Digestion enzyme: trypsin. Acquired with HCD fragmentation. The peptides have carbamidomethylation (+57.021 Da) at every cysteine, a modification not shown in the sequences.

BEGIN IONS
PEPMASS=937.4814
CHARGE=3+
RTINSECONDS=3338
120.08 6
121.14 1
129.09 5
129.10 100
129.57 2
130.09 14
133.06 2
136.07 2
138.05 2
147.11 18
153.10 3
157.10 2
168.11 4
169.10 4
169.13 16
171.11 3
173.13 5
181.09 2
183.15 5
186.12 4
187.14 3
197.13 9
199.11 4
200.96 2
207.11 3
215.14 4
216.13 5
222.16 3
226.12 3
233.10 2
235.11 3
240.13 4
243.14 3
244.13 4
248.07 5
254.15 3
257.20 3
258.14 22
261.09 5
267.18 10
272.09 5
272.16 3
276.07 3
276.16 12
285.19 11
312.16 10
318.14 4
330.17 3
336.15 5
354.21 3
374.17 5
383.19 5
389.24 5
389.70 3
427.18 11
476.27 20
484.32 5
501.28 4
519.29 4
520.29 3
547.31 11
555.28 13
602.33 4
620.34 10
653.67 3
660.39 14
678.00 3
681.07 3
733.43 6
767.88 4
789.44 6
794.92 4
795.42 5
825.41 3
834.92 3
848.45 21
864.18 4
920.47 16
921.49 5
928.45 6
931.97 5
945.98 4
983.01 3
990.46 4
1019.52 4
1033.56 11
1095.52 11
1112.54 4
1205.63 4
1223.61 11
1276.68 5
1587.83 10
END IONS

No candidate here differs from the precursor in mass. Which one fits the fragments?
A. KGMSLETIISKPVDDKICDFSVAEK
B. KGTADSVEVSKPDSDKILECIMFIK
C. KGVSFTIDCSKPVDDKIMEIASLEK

Best fit: C

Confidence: secure
Peak labels: 147.11: y1, 276.16: y2, 389.24: y3, 476.27: y4, 547.31: y5, 660.39: y6, 789.44: y7, 920.47: y8, 1033.56: y9, 1276.68: y11, 1587.83: y14, 186.12: b2, 285.19: b3, 519.29: b5, 620.34: b6, 733.43: b7, 848.45: b8, 1095.52: b10, 1223.61: b11, 767.88: b14^2+, 825.41: b15^2+, 945.98: b17^2+, 129.10: y1-H2O, 130.09: y1-NH3, 258.14: y2-H2O, 168.11: b2-H2O, 169.10: b2-NH3, 267.18: b3-H2O, 354.21: b4-H2O, 501.28: b5-H2O, 602.33: b6-H2O, 990.46: b9-H2O, 257.20: a3, 157.10: internal GV, 169.13: internal PV-CO, 187.14: internal TI-CO, 197.13: internal PV, 207.11: internal SF-CO, 215.14: internal TI, 216.13: internal SK, 233.10: internal ME-CO, 235.11: internal SF, 243.14: internal EI, 244.13: internal DK, 248.07: internal CS, 261.09: internal ME, 276.07: internal DC, 312.16: internal PVD, 318.14: internal SFT-H2O, 330.17: internal TID, 336.15: internal SFT, 374.17: internal IME, 427.18: internal PVDD, 555.28: internal PVDDK, 120.08: imm. F